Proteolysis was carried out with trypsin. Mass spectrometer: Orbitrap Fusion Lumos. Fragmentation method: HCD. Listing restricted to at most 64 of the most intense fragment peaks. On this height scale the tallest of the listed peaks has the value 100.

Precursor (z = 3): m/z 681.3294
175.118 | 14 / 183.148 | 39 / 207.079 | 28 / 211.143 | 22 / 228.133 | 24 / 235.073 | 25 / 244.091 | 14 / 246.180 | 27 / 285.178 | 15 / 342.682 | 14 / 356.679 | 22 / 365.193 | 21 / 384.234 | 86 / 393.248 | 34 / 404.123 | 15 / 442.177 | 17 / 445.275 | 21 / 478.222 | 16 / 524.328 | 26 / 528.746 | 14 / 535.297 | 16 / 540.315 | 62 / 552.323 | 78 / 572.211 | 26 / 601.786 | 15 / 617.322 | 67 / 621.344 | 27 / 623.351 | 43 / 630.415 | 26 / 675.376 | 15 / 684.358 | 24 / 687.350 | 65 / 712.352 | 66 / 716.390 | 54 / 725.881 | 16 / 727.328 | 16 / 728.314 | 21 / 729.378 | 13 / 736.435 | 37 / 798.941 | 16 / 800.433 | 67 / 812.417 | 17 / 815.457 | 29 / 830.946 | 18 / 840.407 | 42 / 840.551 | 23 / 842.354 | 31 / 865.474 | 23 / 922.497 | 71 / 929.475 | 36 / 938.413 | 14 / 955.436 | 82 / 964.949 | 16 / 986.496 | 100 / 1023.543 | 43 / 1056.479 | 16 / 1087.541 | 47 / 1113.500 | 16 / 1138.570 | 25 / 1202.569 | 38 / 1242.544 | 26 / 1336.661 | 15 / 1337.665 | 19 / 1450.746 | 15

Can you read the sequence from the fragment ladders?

The precursor m/z of 681.3294 at charge 3+ translates to a neutral mass of 2040.966 Da.

Take water plus a proton (19.018) as the start and read the y series from the C-terminus:
y2 246.180: +227.162 = a mass that would fit K + V
y3 393.248: +147.068 = F
y4 540.315: +147.067 = F
y5 687.350: +147.035 = M(+15.99)
y6 800.433: +113.083 = L/I
y7 929.475: +129.042 = E
y8 986.496: +57.021 = G
y9 1087.541: +101.045 = T
y10 1202.569: +115.028 = D
Beyond the last y ion, up to the whole peptide (MH+): 839.40 = a stretch that the mass alone does not identify

b ions read from the N-terminal end; the starting point is a proton (1.007):
b2 228.133: +227.126 = a mass that would fit A + R, or L/I + N, or Q + V
b3 384.234: +156.101 = R
b5 552.323: +168.089 = a mass that would fit A + P
b6 712.352: +160.029 = C(+57.02)
b7 840.407: +128.055 = Q
b8 955.436: +115.029 = D
b9 1056.479: +101.043 = T
b10 1113.500: +57.021 = G
b11 1242.544: +129.044 = E

Reading, N- to C-terminus: [227.126]R[168.089]C(cam)QDTGELM(ox)FF[227.162] (unresolved stretches are given as masses). I and L are not distinguished.

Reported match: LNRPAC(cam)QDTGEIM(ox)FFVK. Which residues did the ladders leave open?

227.126 = LN (calculated 227.127)
168.089 = PA (calculated 168.090)
227.162 = VK (calculated 227.163)
Its calculated mass is 2040.976 Da, and the precursor gives 2040.966.

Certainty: confident
Peaks accounted for: y2 = 246.180; y3 = 393.248; y4 = 540.315; y5 = 687.350; y6 = 800.433; y7 = 929.475; y8 = 986.496; y9 = 1087.541; y10 = 1202.569; y10²⁺ = 601.786; y16²⁺ = 964.949; b2 = 228.133; b3 = 384.234; b5 = 552.323; b6 = 712.352; b6²⁺ = 356.679; b7 = 840.407; b8 = 955.436; b8²⁺ = 478.222; b9 = 1056.479; b9²⁺ = 528.746; b10 = 1113.500; b11 = 1242.544; y5-CH4SO = 623.351; y6-CH4SO = 736.435; y7-CH4SO = 865.474; y8-CH4SO = 922.497; y9-CH4SO = 1023.543; y10-CH4SO = 1138.570; b5-NH3 = 535.297; b8-NH3 = 938.413; a5 = 524.328; a6 = 684.358; a7 = 812.417; int QD = 244.091; int C(cam)QD = 404.123; int M(ox)FF = 442.177; int PAC(cam)QD = 572.211